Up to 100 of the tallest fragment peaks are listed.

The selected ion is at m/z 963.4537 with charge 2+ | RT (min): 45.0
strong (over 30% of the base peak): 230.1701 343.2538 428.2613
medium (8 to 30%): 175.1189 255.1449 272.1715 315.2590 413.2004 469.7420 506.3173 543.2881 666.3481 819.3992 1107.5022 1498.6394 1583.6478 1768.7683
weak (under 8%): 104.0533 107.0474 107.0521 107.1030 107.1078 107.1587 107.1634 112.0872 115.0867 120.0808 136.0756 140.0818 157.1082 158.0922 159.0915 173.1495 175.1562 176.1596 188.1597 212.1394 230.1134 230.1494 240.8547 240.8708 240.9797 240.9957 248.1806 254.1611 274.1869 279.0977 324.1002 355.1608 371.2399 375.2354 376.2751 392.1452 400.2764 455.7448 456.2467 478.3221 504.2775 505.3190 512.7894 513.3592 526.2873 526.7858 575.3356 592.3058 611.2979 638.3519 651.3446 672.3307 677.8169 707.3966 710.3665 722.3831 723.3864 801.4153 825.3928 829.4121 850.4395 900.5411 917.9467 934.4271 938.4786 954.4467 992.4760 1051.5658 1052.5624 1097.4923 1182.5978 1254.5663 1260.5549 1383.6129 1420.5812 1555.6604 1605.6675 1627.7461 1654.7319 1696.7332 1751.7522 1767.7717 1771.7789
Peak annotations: 112.0872: R-NH3 immonium, 120.0808: F immonium, 136.0756: Y immonium, 157.1082: y1-H2O, 158.0922: y1-NH3, 175.1189: y1, 230.1701: tag ion, 254.1611: y2-H2O, 255.1449: y2-NH3, 272.1715: y2, 279.0977: int(YD), 315.2590: a1, 324.1002: int(YC[Carbamidomethyl]), 343.2538: b1, 371.2399: y3, 392.1452: int(DFE), 428.2613: y4, 478.3221: a2, 506.3173: b2, 543.2881: y5, 638.3519: a3, 666.3481: b3, 672.3307: y6, 801.4153: a4, 819.3992: y7, 829.4121: b4, 934.4271: y8, 954.4467: precursor-H2O 2+, 992.4760: b5, 1097.4923: y9, 1107.5022: b6, 1254.5663: b7, 1260.5549: y10, 1383.6129: b8, 1420.5812: y11, 1498.6394: b9, 1555.6604: b10, 1583.6478: y12, 1654.7319: b11
Matches: {"[TMT6plex]-LYC[Carbamidomethyl]YYDFEDGVPR": "almost certain"}
PTMs: a TMT 6/10/11-plex tag on the N-terminus and carbamidomethylation on C3
Elemental formula: C86[13C]4H125N18[15N]O26S
Error: +3.1 ppm
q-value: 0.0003
Precursor neutral mass: 1924.893 Da

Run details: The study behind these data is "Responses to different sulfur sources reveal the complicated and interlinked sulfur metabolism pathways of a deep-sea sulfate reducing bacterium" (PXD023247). The sample comes from Oceanidesulfovibrio marinus. Conditions of this sample: run type: fraction series; strain: CS1; material: cells. For digestion, trypsin was used. Tandem mass spectra were obtained on Q Exactive Plus by means of HCD fragmentation.